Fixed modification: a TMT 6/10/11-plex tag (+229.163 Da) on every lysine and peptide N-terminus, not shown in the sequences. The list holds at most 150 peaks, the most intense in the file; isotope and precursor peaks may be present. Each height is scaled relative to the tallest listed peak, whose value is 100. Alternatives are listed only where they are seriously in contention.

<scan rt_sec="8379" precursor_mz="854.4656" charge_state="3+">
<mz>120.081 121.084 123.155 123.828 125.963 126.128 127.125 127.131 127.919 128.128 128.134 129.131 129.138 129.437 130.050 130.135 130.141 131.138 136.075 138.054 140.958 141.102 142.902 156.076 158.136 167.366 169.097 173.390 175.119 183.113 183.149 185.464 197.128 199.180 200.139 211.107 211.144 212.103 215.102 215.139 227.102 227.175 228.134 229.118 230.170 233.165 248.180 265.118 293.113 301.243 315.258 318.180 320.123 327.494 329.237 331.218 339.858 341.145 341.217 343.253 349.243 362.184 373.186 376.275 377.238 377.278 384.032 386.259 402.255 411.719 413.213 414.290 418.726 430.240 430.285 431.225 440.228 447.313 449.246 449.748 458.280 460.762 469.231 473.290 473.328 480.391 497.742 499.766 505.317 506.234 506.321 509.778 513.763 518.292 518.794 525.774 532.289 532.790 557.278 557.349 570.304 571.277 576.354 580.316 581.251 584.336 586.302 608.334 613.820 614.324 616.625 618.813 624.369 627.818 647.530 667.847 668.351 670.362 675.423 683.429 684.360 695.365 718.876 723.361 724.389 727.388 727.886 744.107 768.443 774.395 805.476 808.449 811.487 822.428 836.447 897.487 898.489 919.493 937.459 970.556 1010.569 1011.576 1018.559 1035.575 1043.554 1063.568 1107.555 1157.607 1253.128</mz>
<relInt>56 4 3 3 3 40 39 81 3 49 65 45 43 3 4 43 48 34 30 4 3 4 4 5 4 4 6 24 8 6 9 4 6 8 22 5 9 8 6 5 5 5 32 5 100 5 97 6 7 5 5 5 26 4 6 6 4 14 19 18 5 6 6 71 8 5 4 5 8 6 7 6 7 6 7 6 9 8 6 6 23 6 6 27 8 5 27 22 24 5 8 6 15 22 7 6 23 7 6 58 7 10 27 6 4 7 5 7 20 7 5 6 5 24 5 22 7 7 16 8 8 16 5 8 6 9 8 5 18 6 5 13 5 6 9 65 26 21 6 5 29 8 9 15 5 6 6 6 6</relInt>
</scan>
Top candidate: VEVPNEIYEQLVDEVAEK
Confidence in the match: very high, 99%
Not ruled out: none
Chemical formula: C109[13C]8H187N23[15N]2O38
Monoisotopic mass: 2560.3678 Da
Protein: Organic cation transporter protein (Orct, Q9VCA2)
Neutral mass: 2560.375 Da
Fragment matches:
230.17	cleaved tag
127.13	reporter ion
376.28	y1
897.49	b6
128.13	reporter ion
557.35	b3
128.13	reporter ion
130.14	reporter ion
129.13	reporter ion
129.14	reporter ion
130.14	reporter ion
126.13	reporter ion
127.13	reporter ion
131.14	reporter ion
136.08	imm(Y)
1010.57	b7
576.35	y3
898.49	b6 isotope
505.32	y2
458.28	b2
919.49	y6
341.22	internal QLV
768.44	b5
675.42	y4
341.15	internal PNE
1018.56	y7
506.32	y2 isotope
1011.58	b7 isotope
430.29	a2
509.78	y7(2+)
329.24	b1
301.24	a1
1043.55	y16-18(2+)
377.28	y1 isotope

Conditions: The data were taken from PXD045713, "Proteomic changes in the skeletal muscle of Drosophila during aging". Sample species: Drosophila melanogaster. Experimental condition: run type: fraction series; strain: w1118; material: thorax (skeletal muscle), male; mixed conditions: age 1 week and 8 weeks; fraction: 9. Digestion was done with trypsin. Instrument = Orbitrap Fusion; fragmentation = HCD.